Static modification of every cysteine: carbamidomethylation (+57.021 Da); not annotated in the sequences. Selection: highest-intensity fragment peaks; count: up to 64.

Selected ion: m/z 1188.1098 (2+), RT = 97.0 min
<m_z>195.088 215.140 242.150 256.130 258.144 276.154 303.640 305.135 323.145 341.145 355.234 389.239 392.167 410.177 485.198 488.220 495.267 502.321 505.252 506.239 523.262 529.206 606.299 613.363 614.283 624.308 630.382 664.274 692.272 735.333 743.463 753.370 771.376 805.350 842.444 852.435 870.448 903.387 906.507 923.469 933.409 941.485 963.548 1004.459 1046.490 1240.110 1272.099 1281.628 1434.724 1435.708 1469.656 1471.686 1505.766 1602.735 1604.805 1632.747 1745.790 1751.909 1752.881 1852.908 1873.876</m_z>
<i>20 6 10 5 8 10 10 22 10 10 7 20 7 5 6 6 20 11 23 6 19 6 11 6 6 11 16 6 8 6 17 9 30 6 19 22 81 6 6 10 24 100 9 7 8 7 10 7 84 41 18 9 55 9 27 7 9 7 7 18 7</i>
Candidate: HGQSITFVAPNEMGYLQIIEK (0.99)
Modifications: none
Formula: C107H167N27O32S
Calculated monoisotopic mass: 2374.1991 Da
Precursor mass error: +2.5 ppm
Order not fixed by the main ion series: H1-G2, P10-E12, G14-Y15, E20-K21
Matched peaks: 941.485 (b9); 1434.724 (y12); 870.448 (b8); 1505.766 (y13); 771.376 (b7); 505.252 (b5-H2O); 305.135 (b3-H2O); 852.435 (b8-H2O); 195.088 (b2); 495.267 (a5); 389.239 (y3); 523.262 (b5); 842.444 (a8); 743.463 (y6); 630.382 (y5); 606.299 (b6-H2O); 502.321 (y4); 624.308 (b6); 242.150 (int. LQ); 341.145 (int. PNE); 323.145 (b3); 923.469 (b9-H2O); 276.154 (y2); 963.548 (y8); 753.370 (b7-H2O); 258.144 (y2-H2O); 692.272 (int. PNEMGY); 1751.909 (y15); 1281.628 (b12); 1632.747 (b15); 392.167 (b4-H2O); 355.234 (int. LQI); 1873.876 (b17); 613.363 (y5-NH3); 506.239 (b5-NH3); 529.206 (int. PNEMG); 215.140 (int. IT); 410.177 (b4)

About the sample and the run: The specimen is from Streptococcus mutans serotype C. Cleavage enzyme: trypsin. The instrument used was Q Exactive HF.